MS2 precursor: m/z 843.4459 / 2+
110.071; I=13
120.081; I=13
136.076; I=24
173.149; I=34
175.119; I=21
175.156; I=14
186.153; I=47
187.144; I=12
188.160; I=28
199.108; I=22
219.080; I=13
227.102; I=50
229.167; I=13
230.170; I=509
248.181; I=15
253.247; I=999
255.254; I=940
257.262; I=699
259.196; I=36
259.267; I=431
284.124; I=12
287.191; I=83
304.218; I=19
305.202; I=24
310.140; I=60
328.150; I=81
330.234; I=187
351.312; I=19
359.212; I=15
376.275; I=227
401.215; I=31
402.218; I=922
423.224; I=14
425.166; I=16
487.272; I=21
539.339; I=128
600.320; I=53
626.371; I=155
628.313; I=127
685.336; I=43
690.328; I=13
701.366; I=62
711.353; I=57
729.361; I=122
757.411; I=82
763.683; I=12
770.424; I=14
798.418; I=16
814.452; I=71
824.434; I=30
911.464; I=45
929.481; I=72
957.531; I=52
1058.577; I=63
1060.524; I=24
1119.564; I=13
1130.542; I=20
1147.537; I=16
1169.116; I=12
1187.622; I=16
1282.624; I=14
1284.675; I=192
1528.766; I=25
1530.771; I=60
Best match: [+229.1629]-GDPETISMSYK[+229.1629], very strong, 99%
Monoisotopic mass: 1684.8748 Da
Share of listed intensity explained: 44%
Cleavages seen: 9 of 10
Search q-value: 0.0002
Protein: Pyruvate kinase (KIW84_011328, A0A9D4YNY4)
Species: Pisum sativum
Measured neutral mass: 1684.877 Da
Marked peaks: 402.218 b2; 230.170 cleaved tag; 376.275 y1; 1284.675 y9; 626.371 y3; 539.339 y2; 628.313 b4; 729.361 b5; 287.191 b1; 757.411 y4; 328.150 int. PET; 929.481 b7; 1058.577 y7; 701.366 a5; 310.140 int. PET-H2O; 711.353 b5-H2O; 600.320 a4; 957.531 y6; 911.464 b7-H2O; 259.196 a1; 824.434 b6-H2O; 136.076 imm. Y; 1060.524 b8; 1187.622 y8

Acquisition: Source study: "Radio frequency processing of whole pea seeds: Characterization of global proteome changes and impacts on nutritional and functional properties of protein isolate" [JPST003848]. The sample was prepared from Lathyrus oleraceus subsp. oleraceus. Recorded for this sample: material: seed protein isolate. Digestion of the proteins employed trypsin. Which instrument? Q Exactive.